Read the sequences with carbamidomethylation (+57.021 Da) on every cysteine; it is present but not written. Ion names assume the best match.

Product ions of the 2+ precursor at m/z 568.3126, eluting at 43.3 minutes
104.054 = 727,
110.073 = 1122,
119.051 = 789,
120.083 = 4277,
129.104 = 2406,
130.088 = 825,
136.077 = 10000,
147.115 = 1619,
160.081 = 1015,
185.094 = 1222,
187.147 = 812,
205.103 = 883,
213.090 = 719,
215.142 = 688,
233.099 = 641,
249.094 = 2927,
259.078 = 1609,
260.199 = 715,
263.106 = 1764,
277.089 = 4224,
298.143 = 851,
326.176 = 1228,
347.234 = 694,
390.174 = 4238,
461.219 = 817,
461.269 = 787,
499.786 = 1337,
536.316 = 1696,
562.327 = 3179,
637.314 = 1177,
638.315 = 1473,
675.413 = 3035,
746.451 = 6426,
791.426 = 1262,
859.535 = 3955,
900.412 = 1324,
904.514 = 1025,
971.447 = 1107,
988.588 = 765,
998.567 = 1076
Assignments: 746.451 -> y7 | 390.174 -> b3 | 277.089 -> b2 | 859.535 -> y8 | 562.327 -> y5 | 675.413 -> y6 | 249.094 -> a2 | 129.104 -> y1-18 | 536.316 -> parent-64^2 | 147.115 -> y1 | 259.078 -> b2-18 | 326.176 -> b3-64 | 130.088 -> y1-17 | 187.147 -> int. IT-28 | 988.588 -> y9 | 104.054 -> immonium M | 213.090 -> b2-64 | 260.199 -> y2 | 347.234 -> y3 | 215.142 -> int. IT
Peptide: M(ox)ELAITNSLK - 0.99
Modifications: oxidation on M1
Elemental formula: C48H86N12O17S
Theoretical neutral mass: 1134.5955 Da
Precursor mass error: +13.4 ppm
Explained intensity: 56%
Cleavages seen: 8 of 9
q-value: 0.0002
Protein's organism: Carnobacterium maltaromaticum
Neutral mass: 1134.611 Da

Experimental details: Sample conditions: material: bacterial cells; medium: meat simulation medium; time: exponential growth phase. Digested with trypsin. Precursors were fragmented using HCD; instrument: Q Exactive HF-X.